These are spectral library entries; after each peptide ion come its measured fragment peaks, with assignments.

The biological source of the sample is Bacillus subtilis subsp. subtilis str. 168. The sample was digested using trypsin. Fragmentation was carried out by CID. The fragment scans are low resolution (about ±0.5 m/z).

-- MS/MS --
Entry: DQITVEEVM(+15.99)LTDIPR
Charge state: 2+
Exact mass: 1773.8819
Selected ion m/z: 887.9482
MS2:
m=272.17 h=15 "y2"
m=396.94 h=48
m=456.79 h=25
m=500.37 h=74 "y4"
m=506.33 h=14
m=557.50 h=10 "b5"
m=564.33 h=24
m=696.61 h=16 "y6-H2O"
m=697.55 h=21 "y6-NH3"
m=714.30 h=77 "y6"
m=722.46 h=21
m=741.60 h=76
m=766.05 h=44
m=773.51 h=23
m=788.23 h=62
m=825.61 h=14
m=835.51 h=36
m=841.65 h=8
m=848.63 h=10
m=861.52 h=11 "y7"
m=862.96 h=14
m=869.13 h=20
m=871.54 h=12
m=930.54 h=19
m=960.64 h=10 "y8"
m=961.68 h=33
m=1044.67 h=37
m=1061.73 h=38 "b9"
m=1176.40 h=18
m=1195.85 h=8
m=1218.81 h=100 "y10"
m=1251.95 h=29
m=1258.79 h=22 "b11-NH3"
m=1271.72 h=15
m=1275.70 h=39 "b11"
m=1276.77 h=15 "b11 13C"
m=1438.89 h=40
m=1487.01 h=40
m=1503.96 h=85 "b13"
m=1504.92 h=47 "b13 13C"
Estimated confidence: confident

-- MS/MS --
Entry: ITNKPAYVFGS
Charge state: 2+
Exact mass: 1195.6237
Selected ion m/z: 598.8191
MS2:
m=186.78 h=18
m=216.17 h=18
m=247.20 h=18
m=292.03 h=31
m=310.12 h=19 "y3"
m=337.10 h=13
m=384.12 h=26
m=409.16 h=19 "y4"
m=445.23 h=20
m=450.28 h=17
m=455.10 h=24
m=473.42 h=19
m=491.66 h=30 "y9++"
m=492.77 h=26
m=503.81 h=44
m=508.85 h=20
m=536.01 h=16
m=542.26 h=14 "y10++"
m=546.60 h=59 "b10++"
m=552.97 h=37
m=563.16 h=14
m=570.24 h=13
m=579.25 h=42
m=580.10 h=18
m=581.25 h=79
m=581.95 h=17
m=589.89 h=100 "prec-H2O++"
m=638.43 h=22
m=691.31 h=12
m=723.36 h=18
m=740.50 h=12 "y7"
m=774.78 h=13
m=788.28 h=23 "b7"
m=789.38 h=29
m=868.46 h=17 "y8"
m=887.78 h=21
m=888.62 h=27
m=898.66 h=22
m=982.36 h=27 "y9"
m=1034.67 h=51 "b9"
Estimated confidence: confident